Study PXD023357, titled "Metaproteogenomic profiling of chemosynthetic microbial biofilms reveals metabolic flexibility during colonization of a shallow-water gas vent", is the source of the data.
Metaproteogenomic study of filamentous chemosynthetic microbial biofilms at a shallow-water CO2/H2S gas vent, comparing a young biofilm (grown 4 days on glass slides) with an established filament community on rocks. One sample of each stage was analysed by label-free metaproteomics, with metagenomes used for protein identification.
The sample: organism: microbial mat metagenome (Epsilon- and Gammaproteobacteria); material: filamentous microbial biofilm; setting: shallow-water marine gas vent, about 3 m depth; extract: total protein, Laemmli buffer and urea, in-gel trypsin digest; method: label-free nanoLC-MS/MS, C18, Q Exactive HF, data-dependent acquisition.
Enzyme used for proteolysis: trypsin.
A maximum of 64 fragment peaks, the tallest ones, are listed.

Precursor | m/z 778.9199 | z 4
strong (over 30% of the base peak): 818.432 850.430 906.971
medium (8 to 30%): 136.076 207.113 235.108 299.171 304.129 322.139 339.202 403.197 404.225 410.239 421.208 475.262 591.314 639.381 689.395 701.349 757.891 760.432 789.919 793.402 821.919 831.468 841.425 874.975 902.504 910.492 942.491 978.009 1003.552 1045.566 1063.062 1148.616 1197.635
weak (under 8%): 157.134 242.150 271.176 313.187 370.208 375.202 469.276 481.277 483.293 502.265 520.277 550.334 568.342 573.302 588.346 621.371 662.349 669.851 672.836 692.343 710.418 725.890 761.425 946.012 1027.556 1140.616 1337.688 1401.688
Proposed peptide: AYSVVAAGVGLGLAALGGAIGM[+15.9949]GHTAAATIAGTAR, probability 99%
Modifications: oxidation on M22; Formula: C135H226N40O42S; Calculated monoisotopic mass: 3111.6499 Da; Error: +0.2 ppm; Share of listed intensity explained: 86%; Cleavages seen: 28 of 34
Matched peaks: 136.08 [imm. Y], 207.11 [a2], 235.11 [b2], 242.15 [VAA internal], 299.17 [VAAG internal], 304.13 [b3-H2O], 313.19 [GLAA internal], 322.14 [b3], 403.20 [b4-H2O], 404.23 [y4], 421.21 [b4], 475.26 [y5], 502.27 [b5-H2O], 520.28 [b5], 573.30 [b6-H2O], 588.35 [y6], 591.31 [b6], 662.35 [b7], 672.84 [y14(2+)], 689.40 [y7], 692.34 [y15-H2O(2+)], 701.35 [y15(2+)], 725.89 [y16-CH4SO(2+)], 757.89 [y16(2+)], 760.43 [y8], 789.92 [y18-CH4SO(2+)], 793.40 [y17(2+)], 818.43 [b9], 821.92 [y18(2+)], 831.47 [y9], 841.43 [y19-H2O(2+)], 850.43 [y19(2+)], 874.98 [y20-CH4SO(2+)], 902.50 [y10], 906.97 [y20(2+)], 910.49 [y21-CH4SO(2+)], 942.49 [y21(2+)], 946.01 [y22-CH4SO(2+)], 978.01 [y22(2+)], 1003.55 [y11], 1027.56 [b12-H2O], 1045.57 [b12], 1063.06 [y24(2+)], 1140.62 [y12], 1197.64 [y13], 1337.69 [y15-CH4SO], 1401.69 [y15]